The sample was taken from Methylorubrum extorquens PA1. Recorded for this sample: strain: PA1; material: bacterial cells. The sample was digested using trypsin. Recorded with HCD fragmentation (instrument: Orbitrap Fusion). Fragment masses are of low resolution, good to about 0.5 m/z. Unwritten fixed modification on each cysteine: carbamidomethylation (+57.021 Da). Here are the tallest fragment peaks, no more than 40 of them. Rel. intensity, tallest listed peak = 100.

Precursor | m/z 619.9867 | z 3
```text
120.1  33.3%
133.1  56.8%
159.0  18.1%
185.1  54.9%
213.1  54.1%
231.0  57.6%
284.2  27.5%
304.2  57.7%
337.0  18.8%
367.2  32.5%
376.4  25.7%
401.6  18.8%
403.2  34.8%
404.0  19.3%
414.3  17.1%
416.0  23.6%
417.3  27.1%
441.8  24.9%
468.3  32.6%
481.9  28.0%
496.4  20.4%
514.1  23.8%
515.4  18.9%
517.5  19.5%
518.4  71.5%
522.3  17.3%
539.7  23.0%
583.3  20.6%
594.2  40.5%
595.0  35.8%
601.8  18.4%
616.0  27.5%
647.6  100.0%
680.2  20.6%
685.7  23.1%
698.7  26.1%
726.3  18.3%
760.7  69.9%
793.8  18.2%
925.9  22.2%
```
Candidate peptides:
* DDPDAVLATTVLETIER | confident, 99%
Modified residues: none
Monoisotopic mass: 1856.9367 Da
Mass error: +0.8 ppm
Share of listed intensity explained: 34%
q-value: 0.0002
Species: Methylorubrum extorquens
Order not fixed by the main ion series: P3-A5, V6-L7, A8-V11, E16-R17
Matched peaks:
231.0  b_2
304.2  y_2
417.3  y_3
496.4  b_5-H2O
514.1  b_5
518.4  y_4
647.6  y_5
726.3  b_7
760.7  y_6